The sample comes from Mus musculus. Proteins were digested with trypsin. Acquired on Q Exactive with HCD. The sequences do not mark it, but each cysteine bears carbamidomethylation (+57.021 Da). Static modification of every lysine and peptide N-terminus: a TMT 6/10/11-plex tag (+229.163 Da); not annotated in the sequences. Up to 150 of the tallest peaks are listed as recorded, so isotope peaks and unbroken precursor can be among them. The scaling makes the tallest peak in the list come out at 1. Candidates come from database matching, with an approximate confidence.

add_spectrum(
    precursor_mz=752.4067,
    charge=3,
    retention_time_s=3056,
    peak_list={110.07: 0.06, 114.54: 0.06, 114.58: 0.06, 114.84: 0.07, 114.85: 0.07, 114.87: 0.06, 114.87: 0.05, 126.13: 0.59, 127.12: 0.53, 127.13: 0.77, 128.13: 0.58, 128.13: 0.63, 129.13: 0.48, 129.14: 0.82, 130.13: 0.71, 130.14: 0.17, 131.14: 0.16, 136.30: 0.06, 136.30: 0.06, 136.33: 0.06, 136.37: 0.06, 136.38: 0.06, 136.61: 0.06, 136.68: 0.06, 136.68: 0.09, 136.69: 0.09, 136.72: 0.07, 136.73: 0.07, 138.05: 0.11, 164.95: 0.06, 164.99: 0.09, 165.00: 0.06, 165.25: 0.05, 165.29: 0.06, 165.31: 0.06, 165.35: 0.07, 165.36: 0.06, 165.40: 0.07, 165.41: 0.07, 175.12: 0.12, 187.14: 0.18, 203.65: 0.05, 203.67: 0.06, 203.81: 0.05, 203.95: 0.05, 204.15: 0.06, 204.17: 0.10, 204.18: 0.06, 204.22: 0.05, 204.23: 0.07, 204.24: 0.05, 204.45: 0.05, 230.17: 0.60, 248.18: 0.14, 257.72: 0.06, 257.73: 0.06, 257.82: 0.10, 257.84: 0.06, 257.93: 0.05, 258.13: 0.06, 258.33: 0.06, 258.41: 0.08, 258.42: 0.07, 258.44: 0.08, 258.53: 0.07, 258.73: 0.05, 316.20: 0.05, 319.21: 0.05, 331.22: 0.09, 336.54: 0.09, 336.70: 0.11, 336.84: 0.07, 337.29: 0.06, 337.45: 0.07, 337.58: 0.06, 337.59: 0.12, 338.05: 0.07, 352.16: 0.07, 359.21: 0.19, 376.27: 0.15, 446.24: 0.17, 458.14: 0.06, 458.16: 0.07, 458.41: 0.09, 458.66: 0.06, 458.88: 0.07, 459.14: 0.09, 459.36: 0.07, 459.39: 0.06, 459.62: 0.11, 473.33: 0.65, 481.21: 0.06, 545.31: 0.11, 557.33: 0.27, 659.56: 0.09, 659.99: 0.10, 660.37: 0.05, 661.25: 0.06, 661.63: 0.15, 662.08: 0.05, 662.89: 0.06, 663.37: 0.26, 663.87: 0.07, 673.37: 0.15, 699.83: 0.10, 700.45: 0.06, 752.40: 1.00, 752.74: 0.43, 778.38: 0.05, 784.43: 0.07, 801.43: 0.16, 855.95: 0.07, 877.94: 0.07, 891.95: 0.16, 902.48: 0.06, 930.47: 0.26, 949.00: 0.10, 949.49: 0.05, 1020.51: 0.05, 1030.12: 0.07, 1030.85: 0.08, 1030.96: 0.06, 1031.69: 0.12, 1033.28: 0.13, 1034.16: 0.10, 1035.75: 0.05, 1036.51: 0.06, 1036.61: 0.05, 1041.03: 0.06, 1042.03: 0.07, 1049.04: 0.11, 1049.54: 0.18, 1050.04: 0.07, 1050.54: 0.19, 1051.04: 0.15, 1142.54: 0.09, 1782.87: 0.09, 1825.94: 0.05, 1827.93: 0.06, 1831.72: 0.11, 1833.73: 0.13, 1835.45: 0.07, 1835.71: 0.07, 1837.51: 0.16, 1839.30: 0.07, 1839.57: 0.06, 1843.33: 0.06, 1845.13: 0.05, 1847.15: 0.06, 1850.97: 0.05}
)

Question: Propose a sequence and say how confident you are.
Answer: {"ESVQQEPDREQVQPK": 0.99}

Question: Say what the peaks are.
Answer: 752.40 p+++; 129.14 reporter ion; 127.13 reporter ion; 130.13 reporter ion; 473.33 y2; 128.13 reporter ion; 230.17 intact tag; 126.13 reporter ion; 128.13 reporter ion; 127.12 reporter ion; 129.13 reporter ion; 752.74 p+++ isotope; 557.33 y7++; 930.47 b6; 663.37 y9++; 359.21 b1; 446.24 b2; 130.14 reporter ion; 891.95 b13++; 801.43 b5; 131.14 reporter ion; 376.27 y1; 673.37 b4; 545.31 b3; 949.00 y14++; 1142.54 b8; 1782.87 b13; 331.22 a1; 663.87 y9++ isotope; 855.95 y12++; 700.45 y4; 902.48 a6; 778.38 b11++